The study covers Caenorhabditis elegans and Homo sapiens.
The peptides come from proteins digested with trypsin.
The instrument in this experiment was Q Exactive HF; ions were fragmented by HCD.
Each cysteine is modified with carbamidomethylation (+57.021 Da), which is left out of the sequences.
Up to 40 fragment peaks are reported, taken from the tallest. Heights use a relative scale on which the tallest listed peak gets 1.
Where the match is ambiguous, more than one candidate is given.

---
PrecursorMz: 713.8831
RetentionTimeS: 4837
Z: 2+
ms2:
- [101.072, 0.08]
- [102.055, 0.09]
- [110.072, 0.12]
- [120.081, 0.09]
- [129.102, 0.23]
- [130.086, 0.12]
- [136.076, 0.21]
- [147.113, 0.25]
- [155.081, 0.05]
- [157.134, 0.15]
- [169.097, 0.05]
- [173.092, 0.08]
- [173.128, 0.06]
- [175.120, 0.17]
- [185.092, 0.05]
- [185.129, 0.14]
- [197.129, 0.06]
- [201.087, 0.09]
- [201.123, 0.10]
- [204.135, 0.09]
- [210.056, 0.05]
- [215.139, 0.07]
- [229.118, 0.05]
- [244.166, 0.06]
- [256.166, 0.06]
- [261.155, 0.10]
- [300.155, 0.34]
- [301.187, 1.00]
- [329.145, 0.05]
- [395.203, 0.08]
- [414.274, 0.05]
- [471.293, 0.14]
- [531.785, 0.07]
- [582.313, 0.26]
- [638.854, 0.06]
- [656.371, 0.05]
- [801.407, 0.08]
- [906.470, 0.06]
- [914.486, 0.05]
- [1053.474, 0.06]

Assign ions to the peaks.
147.11: y1
129.10: y1-H2O
157.13: a2
471.29: y5
185.13: b2
130.09: y1-NH3
261.16: y3
204.14: y2
102.06: immonium E
101.07: immonium Q
801.41: y8
256.17: b3
914.49: y9
329.15: internal-AEQ

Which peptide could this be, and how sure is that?
1. AIAEQIDNTPIGGK, probability 99%

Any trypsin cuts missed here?
The peptide contains none.

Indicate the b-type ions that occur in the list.
b2 and b3.

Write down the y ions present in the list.
y1, y2, y3, y5, y8 and y9.

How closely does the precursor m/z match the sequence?
The theoretical m/z is 713.8805, which gives an error of +3.7 ppm.